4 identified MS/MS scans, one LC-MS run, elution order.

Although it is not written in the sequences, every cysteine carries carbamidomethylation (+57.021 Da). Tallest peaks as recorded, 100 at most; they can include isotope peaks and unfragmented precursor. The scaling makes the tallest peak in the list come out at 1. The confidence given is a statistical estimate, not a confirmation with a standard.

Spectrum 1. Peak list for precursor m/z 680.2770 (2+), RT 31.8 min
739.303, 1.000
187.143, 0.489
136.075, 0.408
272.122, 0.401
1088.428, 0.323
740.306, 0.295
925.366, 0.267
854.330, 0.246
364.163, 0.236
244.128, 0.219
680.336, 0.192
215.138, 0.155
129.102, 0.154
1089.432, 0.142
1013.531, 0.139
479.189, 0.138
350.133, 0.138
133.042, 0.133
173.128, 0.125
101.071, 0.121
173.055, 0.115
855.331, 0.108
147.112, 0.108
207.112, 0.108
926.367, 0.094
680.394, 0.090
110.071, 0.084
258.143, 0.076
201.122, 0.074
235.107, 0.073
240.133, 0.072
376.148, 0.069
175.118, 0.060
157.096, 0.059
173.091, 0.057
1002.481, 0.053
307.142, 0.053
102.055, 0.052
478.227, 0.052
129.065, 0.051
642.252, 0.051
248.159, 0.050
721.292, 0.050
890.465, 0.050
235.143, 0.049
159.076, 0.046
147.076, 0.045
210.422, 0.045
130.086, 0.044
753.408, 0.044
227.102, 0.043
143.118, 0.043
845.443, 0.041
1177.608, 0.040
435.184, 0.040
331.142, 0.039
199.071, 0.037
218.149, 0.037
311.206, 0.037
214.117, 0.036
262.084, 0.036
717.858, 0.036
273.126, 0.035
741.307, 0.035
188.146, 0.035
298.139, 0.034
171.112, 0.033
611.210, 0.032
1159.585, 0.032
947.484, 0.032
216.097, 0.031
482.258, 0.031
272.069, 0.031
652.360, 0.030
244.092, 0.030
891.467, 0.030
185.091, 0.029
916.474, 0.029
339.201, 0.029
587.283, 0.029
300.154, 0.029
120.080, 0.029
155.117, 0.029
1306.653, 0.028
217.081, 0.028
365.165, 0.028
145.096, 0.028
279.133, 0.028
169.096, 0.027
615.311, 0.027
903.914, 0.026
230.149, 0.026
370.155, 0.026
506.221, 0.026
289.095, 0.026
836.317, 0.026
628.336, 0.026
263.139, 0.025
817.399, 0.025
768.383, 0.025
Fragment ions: y6 at 739.303; Imm-Y at 136.075; b3 at 272.122; y9 at 1088.428; y6 isotope at 740.306; y8 at 925.366; y7 at 854.330; y3 at 364.163; a3 at 244.128; y1-H2O at 129.102; y9 isotope at 1089.432; y4 at 479.189; int(YAD) at 350.133; Imm-C(cam) at 133.042; b2 at 173.055; y7 isotope at 855.331; y1 at 147.112; int(YA-CO) at 207.112; y8 isotope at 926.367; int(YA) at 235.107; int(DPY) at 376.148; int(GV) at 157.096; y2 at 307.142; a5 at 478.227; y5 at 642.252; y6-H2O at 721.292; int(VY-CO) at 235.143; y1-NH3 at 130.086; b4 at 435.184; b3 isotope at 273.126; y6 2nd isotope at 741.307; y3 isotope at 365.165; y6²⁺ at 370.155; b5 at 506.221; y7-H2O at 836.317; int(VY) at 263.139
Best hit: DGVYADPYDGCK
Estimated probability: 0.99
Elemental formula: C58H82N14O22S; Monoisotopic mass: 1358.5449 Da; Mass error: -4.0 ppm; Matched intensity: 61%; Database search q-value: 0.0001

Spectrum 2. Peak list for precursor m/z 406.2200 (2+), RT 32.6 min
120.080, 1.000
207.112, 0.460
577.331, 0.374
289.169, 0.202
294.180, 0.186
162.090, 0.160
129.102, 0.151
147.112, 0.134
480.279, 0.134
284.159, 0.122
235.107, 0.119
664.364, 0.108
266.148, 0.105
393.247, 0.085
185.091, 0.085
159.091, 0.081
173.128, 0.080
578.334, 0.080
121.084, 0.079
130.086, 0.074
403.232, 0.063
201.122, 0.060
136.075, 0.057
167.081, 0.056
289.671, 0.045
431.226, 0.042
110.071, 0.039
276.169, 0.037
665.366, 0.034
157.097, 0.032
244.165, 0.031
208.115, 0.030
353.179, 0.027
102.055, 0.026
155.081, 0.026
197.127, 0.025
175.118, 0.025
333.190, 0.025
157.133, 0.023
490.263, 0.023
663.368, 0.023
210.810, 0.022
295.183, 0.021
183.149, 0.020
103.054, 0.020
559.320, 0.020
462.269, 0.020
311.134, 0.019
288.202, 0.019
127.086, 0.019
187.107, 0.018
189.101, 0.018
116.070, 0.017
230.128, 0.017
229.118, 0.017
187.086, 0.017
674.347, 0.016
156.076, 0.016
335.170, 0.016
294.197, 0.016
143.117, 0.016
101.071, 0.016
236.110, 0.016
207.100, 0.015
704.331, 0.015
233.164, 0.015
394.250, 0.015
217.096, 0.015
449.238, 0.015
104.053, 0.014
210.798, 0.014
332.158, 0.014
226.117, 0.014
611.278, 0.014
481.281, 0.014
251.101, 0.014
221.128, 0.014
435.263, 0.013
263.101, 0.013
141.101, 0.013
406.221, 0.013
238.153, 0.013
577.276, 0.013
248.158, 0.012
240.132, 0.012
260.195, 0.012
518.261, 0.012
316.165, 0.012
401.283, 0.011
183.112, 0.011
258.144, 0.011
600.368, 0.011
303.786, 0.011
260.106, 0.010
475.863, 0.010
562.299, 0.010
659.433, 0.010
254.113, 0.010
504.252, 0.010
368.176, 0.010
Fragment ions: Imm-F at 120.080; a2 at 207.112; y5 at 577.331; y5²⁺ at 289.169; y2 at 294.180; y1-H2O at 129.102; y1 at 147.112; y4 at 480.279; int(PSV) at 284.159; b2 at 235.107; y6 at 664.364; int(PSV-H2O) at 266.148; y3 at 393.247; int(SP) at 185.091; y5 isotope at 578.334; Imm-F isotope at 121.084; y1-NH3 at 130.086; int(SP-H2O) at 167.081; y5²⁺ isotope at 289.671; int(PSVF) at 431.226; y2-H2O at 276.169; y6 isotope at 665.366; int(SP-CO) at 157.097; a2 isotope at 208.115; a5 at 490.263; y2 isotope at 295.183; y5-H2O at 559.320; y4-H2O at 462.269; int(SV) at 187.107; b2 isotope at 236.110; y3 isotope at 394.250; b2-H2O at 217.096; b3 at 332.158; y4 isotope at 481.281; parent²⁺ at 406.221; b5 at 518.261
Best hit: FSPSVFK
Estimated probability: 0.99
Elemental formula: C40H58N8O10; Monoisotopic mass: 810.4276 Da; Mass error: -2.6 ppm; Matched intensity: 73%; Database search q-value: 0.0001

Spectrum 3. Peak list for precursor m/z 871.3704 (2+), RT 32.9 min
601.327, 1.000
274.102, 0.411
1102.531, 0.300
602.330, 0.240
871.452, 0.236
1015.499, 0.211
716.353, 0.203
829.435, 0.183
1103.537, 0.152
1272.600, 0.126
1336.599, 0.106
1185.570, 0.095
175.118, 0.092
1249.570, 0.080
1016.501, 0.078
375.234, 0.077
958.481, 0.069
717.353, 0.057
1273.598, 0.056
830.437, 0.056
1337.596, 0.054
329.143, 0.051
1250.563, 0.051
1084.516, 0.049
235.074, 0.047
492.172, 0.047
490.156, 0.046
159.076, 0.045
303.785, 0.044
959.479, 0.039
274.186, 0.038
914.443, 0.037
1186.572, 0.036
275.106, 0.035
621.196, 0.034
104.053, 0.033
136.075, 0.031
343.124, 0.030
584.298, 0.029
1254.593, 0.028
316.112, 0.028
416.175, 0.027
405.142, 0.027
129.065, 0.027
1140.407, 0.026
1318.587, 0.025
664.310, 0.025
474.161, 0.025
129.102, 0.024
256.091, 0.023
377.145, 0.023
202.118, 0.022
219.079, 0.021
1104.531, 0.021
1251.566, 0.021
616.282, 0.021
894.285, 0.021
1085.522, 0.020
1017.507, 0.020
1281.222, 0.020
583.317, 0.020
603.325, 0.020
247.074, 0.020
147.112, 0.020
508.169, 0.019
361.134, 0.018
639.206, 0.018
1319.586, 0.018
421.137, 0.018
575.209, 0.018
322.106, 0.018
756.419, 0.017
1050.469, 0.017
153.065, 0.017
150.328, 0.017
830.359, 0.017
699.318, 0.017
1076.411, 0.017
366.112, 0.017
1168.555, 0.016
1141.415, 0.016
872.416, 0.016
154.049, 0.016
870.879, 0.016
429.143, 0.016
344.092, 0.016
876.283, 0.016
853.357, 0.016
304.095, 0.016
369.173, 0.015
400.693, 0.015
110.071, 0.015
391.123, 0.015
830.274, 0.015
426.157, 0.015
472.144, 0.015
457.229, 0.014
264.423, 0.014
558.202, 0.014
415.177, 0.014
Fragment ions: y5 at 601.327; b3 at 274.102; y10 at 1102.531; y5 isotope at 602.330; y9 at 1015.499; y6 at 716.353; y7 at 829.435; y10 isotope at 1103.537; y12-CH4SO at 1272.600; y12 at 1336.599; y11-CH4SO at 1185.570; y1 at 175.118; y11 at 1249.570; y9 isotope at 1016.501; y3 at 375.234; y8 at 958.481; y6 isotope at 717.353; y12-CH4SO isotope at 1273.598; y7 isotope at 830.437; y12 isotope at 1337.596; y11 isotope at 1250.563; y10-H2O at 1084.516; int(SM[Oxidation]) at 235.074; b5 at 492.172; b2 at 159.076; y8 isotope at 959.479; y2 at 274.186; y11-CH4SO isotope at 1186.572; b3 isotope at 275.106; b6-H2O at 621.196; Imm-M at 104.053; y5-NH3 at 584.298; b4 at 405.142; b11 at 1140.407; y12-H2O at 1318.587; b5-H2O at 474.161; b3-H2O at 256.091; a4 at 377.145; int(MS) at 219.079; y10 2nd isotope at 1104.531; y11 2nd isotope at 1251.566; y11-H2O²⁺ at 616.282; b9-H2O at 894.285; y10-H2O isotope at 1085.522; y9 2nd isotope at 1017.507; y5-H2O at 583.317; int(DM) at 247.074; b6 at 639.206; y12-H2O isotope at 1319.586; int(M[Oxidation]SGE) at 421.137; b6-CH4SO at 575.209; int(SM[Oxidation]S) at 322.106; b11-CH4SO at 1076.411; int(MSM[Oxidation]) at 366.112; b11 isotope at 1141.415; int(GDM) at 304.095; int(GDMS) at 391.123; int(GEID) at 415.177
Best hit: TGDMSM[Oxidation]SGEIDPETVR picked at isotope +1
Estimated probability: 0.99
Elemental formula: C68H113N19O30S2; Monoisotopic mass: 1739.7342 Da; Matched intensity: 81%; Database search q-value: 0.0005

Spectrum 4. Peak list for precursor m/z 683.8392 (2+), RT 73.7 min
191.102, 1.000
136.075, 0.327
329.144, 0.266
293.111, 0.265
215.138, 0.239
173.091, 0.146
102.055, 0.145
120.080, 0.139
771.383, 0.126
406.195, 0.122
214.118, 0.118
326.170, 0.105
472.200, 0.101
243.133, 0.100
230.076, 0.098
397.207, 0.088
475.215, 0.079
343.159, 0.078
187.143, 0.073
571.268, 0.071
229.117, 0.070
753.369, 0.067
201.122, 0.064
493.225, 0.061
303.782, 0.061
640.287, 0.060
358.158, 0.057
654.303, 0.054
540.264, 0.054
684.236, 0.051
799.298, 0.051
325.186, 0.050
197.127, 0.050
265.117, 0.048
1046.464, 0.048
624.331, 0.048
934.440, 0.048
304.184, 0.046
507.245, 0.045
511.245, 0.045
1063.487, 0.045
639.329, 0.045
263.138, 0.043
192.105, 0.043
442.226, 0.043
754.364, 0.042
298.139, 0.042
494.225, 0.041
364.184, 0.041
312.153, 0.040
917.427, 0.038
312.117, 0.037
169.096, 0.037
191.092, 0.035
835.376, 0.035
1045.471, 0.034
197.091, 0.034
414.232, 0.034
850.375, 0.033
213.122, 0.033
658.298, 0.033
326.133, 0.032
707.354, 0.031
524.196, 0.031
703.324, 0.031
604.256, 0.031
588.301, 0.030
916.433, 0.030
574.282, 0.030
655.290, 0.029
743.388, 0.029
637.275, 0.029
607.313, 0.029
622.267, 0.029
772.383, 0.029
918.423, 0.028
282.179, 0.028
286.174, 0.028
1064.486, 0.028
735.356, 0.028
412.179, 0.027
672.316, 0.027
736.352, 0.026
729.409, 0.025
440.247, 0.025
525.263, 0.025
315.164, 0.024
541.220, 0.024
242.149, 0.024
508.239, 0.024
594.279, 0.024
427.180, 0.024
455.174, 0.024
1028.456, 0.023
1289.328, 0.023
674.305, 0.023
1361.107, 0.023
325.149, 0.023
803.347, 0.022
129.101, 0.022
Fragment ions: y2 at 191.102; Imm-Y at 136.075; b3 at 329.144; int(YE) at 293.111; int(IT) at 215.138; y2-H2O at 173.091; Imm-E at 102.055; b7 at 771.383; int(LYE) at 406.195; b2 at 214.118; int(NDLE) at 472.200; int(LE) at 243.133; int(ND) at 230.076; int(NDL) at 343.159; int(IT-CO) at 187.143; b5 at 571.268; int(DL) at 229.117; b7-H2O at 753.369; int(SL) at 201.122; int(ESLY) at 493.225; b6-H2O at 640.287; int(DLE) at 358.158; int(IT-H2O) at 197.127; int(YE-CO) at 265.117; b9-NH3 at 1046.464; b8 at 934.440; y3 at 304.184; int(YEIT) at 507.245; b9 at 1063.487; y2 isotope at 192.105; b4 at 442.226; int(ESLY) isotope at 494.225; int(SLY) at 364.184; b8-NH3 at 917.427; b3-NH3 at 312.117; b9-H2O at 1045.471; b2-NH3 at 197.091; a4 at 414.232; b6 at 658.298; b8-H2O at 916.433; a7 at 743.388; b7 isotope at 772.383; b8-NH3 isotope at 918.423; y3-H2O at 286.174; b9 isotope at 1064.486
Best hit: VNDLESLYEITA
Estimated probability: 0.99
Elemental formula: C60H95N13O23; Monoisotopic mass: 1365.6664 Da; Mass error: -1.8 ppm; Matched intensity: 69%; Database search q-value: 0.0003

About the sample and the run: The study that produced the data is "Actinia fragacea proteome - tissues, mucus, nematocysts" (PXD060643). This one is from Actinia fragacea. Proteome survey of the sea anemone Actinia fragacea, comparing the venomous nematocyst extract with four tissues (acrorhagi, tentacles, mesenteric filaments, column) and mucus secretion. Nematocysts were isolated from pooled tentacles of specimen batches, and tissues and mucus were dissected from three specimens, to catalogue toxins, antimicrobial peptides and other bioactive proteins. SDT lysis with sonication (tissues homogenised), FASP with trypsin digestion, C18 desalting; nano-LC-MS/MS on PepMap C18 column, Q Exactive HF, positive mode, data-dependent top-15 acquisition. Sample details: extract: SDT buffer protein extract, trypsin digest. Proteins were digested with trypsin. The mass spectrometer used was Q Exactive HF, with HCD as the fragmentation method.